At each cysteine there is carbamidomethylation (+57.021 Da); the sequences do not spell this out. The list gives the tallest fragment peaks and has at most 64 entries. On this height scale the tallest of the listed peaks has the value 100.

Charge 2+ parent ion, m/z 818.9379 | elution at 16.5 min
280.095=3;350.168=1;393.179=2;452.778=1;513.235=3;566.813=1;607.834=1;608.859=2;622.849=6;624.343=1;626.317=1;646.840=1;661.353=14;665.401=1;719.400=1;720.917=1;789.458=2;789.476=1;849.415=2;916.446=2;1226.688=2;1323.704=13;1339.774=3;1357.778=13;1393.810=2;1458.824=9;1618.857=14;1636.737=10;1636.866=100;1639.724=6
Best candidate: EALPHLKPGTSIITC
Certainty: 90%
Alternative assignments: none
Modified residues: only the fixed ones
Elemental formula: C72H121N19O22S
Precursor error: -2.6 ppm
Explained intensity: 70%
Backbone bonds with an ion: 5 of 14
Source protein: Uncharacterized oxidoreductase YghA (Amuc_0777, B2UQ76)
Location: 175-189
Species: Akkermansia muciniphila
Neutral mass: 1635.861 Da
Peak annotations:
mz,ion
280.095,y2
393.179,y3
622.849,b12(2+)
720.917,b14-H2O(2+)
789.458,b7
1226.688,b12-H2O
1323.704,y12
1339.774,b13-H2O
1357.778,b13
1458.824,b14
1636.866,parent

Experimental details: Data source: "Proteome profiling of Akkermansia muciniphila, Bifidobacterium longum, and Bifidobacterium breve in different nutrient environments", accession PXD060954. Taxonomy: Akkermansia muciniphila ATCC BAA-835. Experimental condition: strain: ATCC BAA-835; treatment: monoculture; medium: BHI base medium; material: cell pellet; time: 24 h. Enzyme used for proteolysis: trypsin. These spectra were measured on timsTOF Pro.